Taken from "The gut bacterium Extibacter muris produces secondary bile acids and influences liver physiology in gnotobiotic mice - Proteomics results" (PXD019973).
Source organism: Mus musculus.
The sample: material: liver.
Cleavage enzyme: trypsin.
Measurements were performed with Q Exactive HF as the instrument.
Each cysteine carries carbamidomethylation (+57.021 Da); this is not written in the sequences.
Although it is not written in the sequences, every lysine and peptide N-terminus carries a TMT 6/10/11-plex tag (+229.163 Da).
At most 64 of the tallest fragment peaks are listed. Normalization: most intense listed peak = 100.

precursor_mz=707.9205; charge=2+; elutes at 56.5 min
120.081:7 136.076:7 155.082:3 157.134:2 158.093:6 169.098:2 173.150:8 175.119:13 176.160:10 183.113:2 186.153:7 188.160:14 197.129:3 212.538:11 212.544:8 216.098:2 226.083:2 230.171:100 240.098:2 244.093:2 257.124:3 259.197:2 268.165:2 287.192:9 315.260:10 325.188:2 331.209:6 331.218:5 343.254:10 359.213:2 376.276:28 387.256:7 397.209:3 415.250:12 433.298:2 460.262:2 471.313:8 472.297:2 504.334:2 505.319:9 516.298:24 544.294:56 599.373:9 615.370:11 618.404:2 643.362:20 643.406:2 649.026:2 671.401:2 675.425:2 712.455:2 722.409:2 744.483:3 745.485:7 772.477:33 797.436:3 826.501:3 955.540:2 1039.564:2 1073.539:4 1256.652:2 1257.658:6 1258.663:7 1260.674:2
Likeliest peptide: GQEVPGLEK - 0.99
Modified residues: only the fixed ones | Chemical formula: C57[13C]8H109N13[15N]2O19 | Calculated mass: 1413.8233 Da | Precursor mass error: +2.2 ppm | Explained intensity: 60% | Backbone bonds with an ion: 8 of 8 | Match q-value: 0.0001 | Protein's organism: Mus musculus | Precursor neutral mass: 1413.826 Da
Fragment ions:
y1	376.28
y2	505.32
y3	618.40
y4	675.43
y5	772.48
b1	287.19
b2	415.25
b3	544.29
b4	643.36
b6	797.44
b8	1039.56
b5-H2O	722.41
a1	259.20
a2	387.26
a3	516.30
a4	615.37
int(PGL)	268.17
int(PGLE)	397.21
cleaved tag	230.17